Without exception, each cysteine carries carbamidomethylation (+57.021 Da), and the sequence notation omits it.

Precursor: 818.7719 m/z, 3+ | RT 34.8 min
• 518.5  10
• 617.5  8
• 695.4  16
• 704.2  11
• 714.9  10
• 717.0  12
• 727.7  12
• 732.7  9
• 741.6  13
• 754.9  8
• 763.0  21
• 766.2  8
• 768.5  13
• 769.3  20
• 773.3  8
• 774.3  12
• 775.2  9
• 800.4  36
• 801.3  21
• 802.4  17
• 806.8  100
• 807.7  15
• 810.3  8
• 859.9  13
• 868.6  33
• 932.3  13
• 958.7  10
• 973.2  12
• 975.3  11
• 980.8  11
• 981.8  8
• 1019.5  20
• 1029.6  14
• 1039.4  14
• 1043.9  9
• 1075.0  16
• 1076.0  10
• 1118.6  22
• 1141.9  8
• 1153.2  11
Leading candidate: GQYVKNVSVTTTFGPGVKVDASSL (prob. 90%)
Chemical formula: C109H176N28O36
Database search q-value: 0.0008
Precursor neutral mass: 2453.294 Da
Fragment matches: 1029.6: y11, 975.3: b9, 868.6: b17++, 1075.0: b21++, 1118.6: b22++, 973.2: b19-H2O++

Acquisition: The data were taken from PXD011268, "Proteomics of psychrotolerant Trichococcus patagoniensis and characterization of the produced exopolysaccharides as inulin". The origin of the sample is Trichococcus patagoniensis. Sample conditions: strain: DSM 18806T; material: cells; treatment: growth at 30 °C; extract: French press lysate, in-gel tryptic digest; fraction: gel slice c. Digestion was done with trypsin. For these measurements the instrument was LTQ Orbitrap and fragmentation was done by CID. The fragment scans are low resolution (about ±0.5 m/z).